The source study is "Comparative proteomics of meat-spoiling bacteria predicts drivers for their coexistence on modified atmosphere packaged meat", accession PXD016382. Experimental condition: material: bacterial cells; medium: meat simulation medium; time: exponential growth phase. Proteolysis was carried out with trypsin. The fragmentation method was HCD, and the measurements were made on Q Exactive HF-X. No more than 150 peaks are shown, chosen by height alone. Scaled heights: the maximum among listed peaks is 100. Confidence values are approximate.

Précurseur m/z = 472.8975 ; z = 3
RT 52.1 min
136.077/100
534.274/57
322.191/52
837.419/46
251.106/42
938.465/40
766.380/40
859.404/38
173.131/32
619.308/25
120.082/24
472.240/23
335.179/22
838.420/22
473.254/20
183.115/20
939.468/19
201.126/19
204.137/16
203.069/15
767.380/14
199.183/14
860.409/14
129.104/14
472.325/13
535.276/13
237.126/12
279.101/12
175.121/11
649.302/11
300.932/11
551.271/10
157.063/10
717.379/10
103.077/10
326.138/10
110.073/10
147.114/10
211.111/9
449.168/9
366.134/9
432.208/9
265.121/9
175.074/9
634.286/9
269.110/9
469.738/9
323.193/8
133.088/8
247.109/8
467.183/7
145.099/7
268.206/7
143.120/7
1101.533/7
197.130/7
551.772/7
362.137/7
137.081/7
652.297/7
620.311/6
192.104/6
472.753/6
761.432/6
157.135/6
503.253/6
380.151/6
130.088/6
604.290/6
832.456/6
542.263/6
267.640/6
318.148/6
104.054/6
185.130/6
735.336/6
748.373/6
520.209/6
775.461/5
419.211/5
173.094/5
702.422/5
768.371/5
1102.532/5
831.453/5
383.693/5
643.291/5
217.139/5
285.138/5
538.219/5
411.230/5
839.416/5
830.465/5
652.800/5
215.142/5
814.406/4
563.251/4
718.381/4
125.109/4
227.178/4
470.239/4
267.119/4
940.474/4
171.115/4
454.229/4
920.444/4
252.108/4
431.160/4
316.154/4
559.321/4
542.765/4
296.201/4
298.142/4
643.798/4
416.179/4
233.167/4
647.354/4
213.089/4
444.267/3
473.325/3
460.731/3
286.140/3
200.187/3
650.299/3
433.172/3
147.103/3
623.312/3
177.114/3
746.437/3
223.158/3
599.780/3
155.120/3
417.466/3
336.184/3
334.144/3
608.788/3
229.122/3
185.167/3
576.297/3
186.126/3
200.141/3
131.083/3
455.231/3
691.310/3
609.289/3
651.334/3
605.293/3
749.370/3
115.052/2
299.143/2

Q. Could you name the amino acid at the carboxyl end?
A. K, lysine.

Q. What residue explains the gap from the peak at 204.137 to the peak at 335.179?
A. Observed difference: 131.042. Matching residue: methionine (M). Residue mass: 131.040.

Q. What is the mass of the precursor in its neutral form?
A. The neutral mass is 1415.671 Da, from (m/z − 1.00728) × 3.

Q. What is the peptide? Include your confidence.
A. ISDYTAFFHMGK (0.99)

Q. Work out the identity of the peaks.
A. 147.114: y1 +K | 204.137: y2 +G | 335.179: y3 +M | 619.308: y5 +FH | 766.380: y6 +F | 383.693: y6++ | 837.419: y7 +A | 419.211: y7++ | 938.465: y8 +T | 469.738: y8++ | 1101.533: y9 +Y | 551.271: y9++ | 608.788: y10++ +D | 652.297: y11++ +S | 201.126: b2 +IS | 316.154: b3 +D | 129.104: y1-H2O | 130.088: y1-NH3 | 186.126: y2-H2O | 318.148: y3-NH3 | 454.229: y4-H2O | 460.731: y8-H2O++ | 542.263: y9-H2O++ | 599.780: y10-H2O++ | 643.291: y11-H2O++ | 183.115: b2-H2O | 298.142: b3-H2O | 173.131: a2 | 145.099: int(TA-CO) | 173.094: int(TA) | 175.074: int(SD-CO) | 203.069: int(SD) | 237.126: int(YT-CO) | 247.109: int(YT-H2O) | 251.106: int(DY-CO) | 265.121: int(YT) | 269.110: int(HM) | 279.101: int(DY) | 285.138: int(FH) | 362.137: int(DYT-H2O) | 366.134: int(SDY) | 380.151: int(DYT) | 416.179: int(FHM) | 432.208: int(FFH) | 467.183: int(SDYT) | 563.251: int(FFHM) | 104.054: imm M | 110.073: imm H | 120.082: imm F | 136.077: imm Y | 137.081: imm Y isotope | 252.108: int(DY-CO) isotope | 336.184: y3 isotope | 455.231: y4-H2O isotope | 470.239: y8++ isotope | 542.765: y9-H2O++ isotope | 551.772: y9++ isotope | 609.289: y10++ isotope | 620.311: y5 isotope | 643.798: y11-H2O++ isotope | 652.800: y11++ isotope | 767.380: y6 isotope | 838.420: y7 isotope | 839.416: y7 2nd isotope | 939.468: y8 isotope | 940.474: y8 2nd isotope | 1102.532: y9 isotope